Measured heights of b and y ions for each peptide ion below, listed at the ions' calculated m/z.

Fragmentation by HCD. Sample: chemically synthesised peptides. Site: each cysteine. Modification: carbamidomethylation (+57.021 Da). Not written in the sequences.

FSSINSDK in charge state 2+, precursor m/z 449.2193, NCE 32
147.113	16	y1
235.108	33	b2
262.140	9	y2
322.140	2	b3
349.172	17	y3
375.685	2	y7++
435.224	1	b4
463.215	39	y4
549.267	1	b5
576.299	18	y5
636.299	2	b6
663.331	100	y6
750.363	93	y7
751.326	1	b7

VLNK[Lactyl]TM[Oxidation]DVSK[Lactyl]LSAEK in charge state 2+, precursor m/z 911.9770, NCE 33
147.113	71	y1
213.160	28	b2
276.155	31	y2
327.203	28	b3
434.225	91	y4
527.319	34	b4
547.309	100	y5
834.457	99	y7
933.525	44	y8
1048.552	78	y9
1195.588	60	y10
1296.635	65	y11

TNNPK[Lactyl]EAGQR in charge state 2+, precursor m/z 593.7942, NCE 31
175.119	31	y1
216.098	72	b2
303.178	3	y2
314.158	1	b5++
330.141	12	b3
360.199	20	y3
380.701	2	y6++
429.227	68	y7++
431.236	28	y4
486.249	18	y8++
543.270	3	y9++
560.279	35	y5
627.310	1	b5
756.352	1	b6
760.395	16	y6
827.389	1	b7
857.448	100	y7
971.490	30	y8
1085.533	1	y9

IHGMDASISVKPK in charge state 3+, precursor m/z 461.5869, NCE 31
147.113	25	y1
236.168	3	y4++
244.166	56	y2
251.150	31	b2
279.684	9	y5++
308.172	6	b3
313.142	2	b6++
336.226	14	y6++
372.261	22	y3
379.742	3	y7++
456.716	1	b9++
471.329	12	y4
554.239	14	b5
558.361	100	y5
566.805	13	y11++
570.298	3	b11++
625.276	22	b6
635.335	7	y12++
671.445	18	y6
712.308	41	b7
825.392	6	b8
829.514	1	y8
944.541	4	y9

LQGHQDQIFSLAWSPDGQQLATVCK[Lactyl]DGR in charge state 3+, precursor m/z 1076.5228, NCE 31
175.119	99	y1
232.140	23	y2
242.150	38	b2
436.230	36	b4
534.267	20	b9++
547.283	10	y4
577.783	27	b10++
669.844	18	b12++
679.316	14	b6
762.883	33	b13++
806.399	100	b14++
807.374	30	b7
920.458	15	b8
978.467	18	y8
1069.009	32	b19++
1125.551	5	b20++
1154.555	18	y20++
1267.643	14	b11
1338.680	81	b12
1404.690	21	y12
1441.201	10	b25++
1524.759	8	b13
1703.802	4	y15

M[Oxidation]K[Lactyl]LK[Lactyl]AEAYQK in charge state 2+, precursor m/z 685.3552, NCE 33
147.113	41	y1
275.171	27	y2
348.159	91	b2
438.235	34	y3
461.243	60	b3
509.272	48	y4
638.314	36	y5
661.359	17	b4
709.352	88	y6
732.396	9	b5
861.439	11	b6
909.468	100	y7
932.476	10	b7
1022.552	92	y8
1222.668	13	y9

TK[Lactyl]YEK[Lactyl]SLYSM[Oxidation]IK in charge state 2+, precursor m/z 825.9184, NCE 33
147.113	12	y1
260.197	10	y2
302.171	100	b2
407.232	11	y3
465.234	32	b3
494.264	29	y4
594.277	9	b4
657.328	29	y5
675.336	5	y10++
770.412	13	y6
857.444	39	y7
881.425	2	b6
1057.560	27	y8
1186.602	25	y9
1349.666	52	y10

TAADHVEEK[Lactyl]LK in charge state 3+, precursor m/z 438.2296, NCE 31
147.113	58	y1
173.092	46	b2
244.129	75	b3
260.197	7	y2
359.156	3	b4
409.237	6	y6++
460.313	6	y3
477.766	64	y7++
496.215	3	b5
535.280	18	y8++
570.798	100	y9++
589.356	11	y4
606.317	93	y10++
718.398	65	y5
817.467	31	y6
954.525	8	y7
1053.485	1	b9